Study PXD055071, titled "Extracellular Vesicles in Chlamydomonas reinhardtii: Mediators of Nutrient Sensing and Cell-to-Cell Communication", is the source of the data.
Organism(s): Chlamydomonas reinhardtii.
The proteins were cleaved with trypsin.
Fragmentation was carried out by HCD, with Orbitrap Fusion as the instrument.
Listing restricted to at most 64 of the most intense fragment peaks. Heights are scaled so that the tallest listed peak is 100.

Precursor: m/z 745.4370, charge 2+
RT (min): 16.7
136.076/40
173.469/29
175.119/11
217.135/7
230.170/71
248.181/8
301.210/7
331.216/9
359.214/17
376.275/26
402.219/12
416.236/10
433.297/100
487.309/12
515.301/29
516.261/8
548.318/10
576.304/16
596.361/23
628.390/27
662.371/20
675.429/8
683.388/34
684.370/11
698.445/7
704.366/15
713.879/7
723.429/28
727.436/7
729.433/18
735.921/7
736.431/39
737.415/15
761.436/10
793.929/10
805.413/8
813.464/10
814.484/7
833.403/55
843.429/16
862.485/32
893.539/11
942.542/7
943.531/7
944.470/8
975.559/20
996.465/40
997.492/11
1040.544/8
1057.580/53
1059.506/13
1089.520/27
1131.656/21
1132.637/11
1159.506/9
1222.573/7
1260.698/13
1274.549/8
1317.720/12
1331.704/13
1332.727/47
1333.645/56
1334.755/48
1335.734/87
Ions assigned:
- 230.170: intact tag
- 331.216: a1
- 359.214: b1
- 376.275: y1
- 416.236: b2
- 433.297: y2
- 487.309: a3
- 515.301: b3
- 548.318: y3
- 628.390: b4
- 662.371: y4
- 729.433: b5
- 736.431: p-H2O²⁺
- 761.436: y5
- 862.485: y6
- 942.542: b7
- 975.559: y7
- 1040.544: b8-NH3
- 1057.580: b8
- 1131.656: y9
Peptide call: [TMT6plex]-EGVITVNDGK[TMT6plex]
Probability correct: 0.99
Mods: a TMT 6/10/11-plex tag on the N-terminus and a TMT 6/10/11-plex tag on K10
Molecular formula: C59[13C]8H114N14[15N]2O21
Error: +2.7 ppm
Intensity explained: 39%
Bonds covered: 9 of 9
From protein: Mitochondrial chaperonin 60 (cpn60C, I2FKQ9)